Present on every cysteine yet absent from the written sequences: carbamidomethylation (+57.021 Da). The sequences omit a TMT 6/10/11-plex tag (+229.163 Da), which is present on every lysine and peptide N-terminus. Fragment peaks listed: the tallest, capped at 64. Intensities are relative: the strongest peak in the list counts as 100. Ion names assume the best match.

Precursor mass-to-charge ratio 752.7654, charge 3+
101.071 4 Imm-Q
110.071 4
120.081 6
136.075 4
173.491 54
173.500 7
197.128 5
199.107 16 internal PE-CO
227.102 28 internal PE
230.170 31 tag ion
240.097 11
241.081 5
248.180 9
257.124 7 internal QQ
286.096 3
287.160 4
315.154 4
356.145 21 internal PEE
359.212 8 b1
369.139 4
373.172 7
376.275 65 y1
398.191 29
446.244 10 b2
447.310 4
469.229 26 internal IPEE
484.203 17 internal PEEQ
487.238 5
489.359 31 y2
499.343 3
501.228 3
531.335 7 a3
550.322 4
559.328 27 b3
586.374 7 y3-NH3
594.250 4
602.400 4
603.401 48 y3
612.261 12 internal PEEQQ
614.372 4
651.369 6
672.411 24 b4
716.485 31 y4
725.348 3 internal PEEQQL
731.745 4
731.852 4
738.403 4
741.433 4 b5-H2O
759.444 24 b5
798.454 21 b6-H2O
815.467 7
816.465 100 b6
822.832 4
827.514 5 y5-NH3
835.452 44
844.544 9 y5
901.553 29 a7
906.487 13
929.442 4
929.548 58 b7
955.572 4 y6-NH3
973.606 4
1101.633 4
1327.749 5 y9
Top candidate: ESLLSGIPEEQQLNLK
Estimated probability: 99%
PTMs: only the fixed ones
Calculated monoisotopic mass: 2255.2779 Da
Bond coverage: 12 of 15
Measured neutral mass: 2255.274 Da
Stretches of unproven order: P8-Q11

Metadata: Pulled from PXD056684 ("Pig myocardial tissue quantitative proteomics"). The sample was obtained from Sus scrofa domesticus. Experimental condition: strain: Large White; material: myocardial tissue. The sample was digested using trypsin. Fragment spectra were generated by HCD and measured on Orbitrap Fusion.